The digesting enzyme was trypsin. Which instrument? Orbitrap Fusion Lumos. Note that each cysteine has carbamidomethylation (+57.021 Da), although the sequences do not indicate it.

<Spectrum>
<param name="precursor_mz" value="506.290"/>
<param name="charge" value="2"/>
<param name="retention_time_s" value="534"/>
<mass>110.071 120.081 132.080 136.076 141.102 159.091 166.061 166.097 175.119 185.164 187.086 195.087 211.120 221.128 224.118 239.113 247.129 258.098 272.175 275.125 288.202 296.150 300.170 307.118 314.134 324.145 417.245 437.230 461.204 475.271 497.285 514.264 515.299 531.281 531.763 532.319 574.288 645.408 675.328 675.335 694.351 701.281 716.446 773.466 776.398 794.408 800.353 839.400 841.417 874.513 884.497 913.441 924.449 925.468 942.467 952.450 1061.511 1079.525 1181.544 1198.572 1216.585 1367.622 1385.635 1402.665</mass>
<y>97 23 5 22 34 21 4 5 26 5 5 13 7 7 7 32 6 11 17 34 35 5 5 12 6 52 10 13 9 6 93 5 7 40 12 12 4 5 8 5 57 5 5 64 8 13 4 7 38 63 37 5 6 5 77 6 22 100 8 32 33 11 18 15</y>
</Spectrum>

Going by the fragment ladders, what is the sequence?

Precursor: m/z 506.290; charge: 2+; neutral mass: 1010.565 Da.

Starting from water plus a proton (19.018), the y series reads from the C-terminus:
y1 175.119: +156.101 = R
y? 532.319: +357.200 = a gap that this step does not resolve
y? 645.408: +113.089 = L/I
y? 716.446: +71.038 = A
y? 773.466: +57.020 = G
y? 874.513: +101.047 = T
MH+ - last y ion: 137.06 = H

Reading, N- to C-terminus: HTGAL[gap 357.200]R (unresolved stretches are given as masses). Any L could be I.

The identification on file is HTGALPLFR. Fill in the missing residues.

The gap of 357.200 is PLF, calculated 357.205.
Whole peptide: calculated 1010.566 Da, measured 1010.565.

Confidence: almost certain
Assignments:
110.071 Imm-H
497.285 precursor-H2O^2
773.466 y7
874.513 y8
239.113 b2
175.119 y1
120.081 Imm-F
532.319 y4
515.299 y4-NH3
211.120 a2
716.446 y6
645.408 y5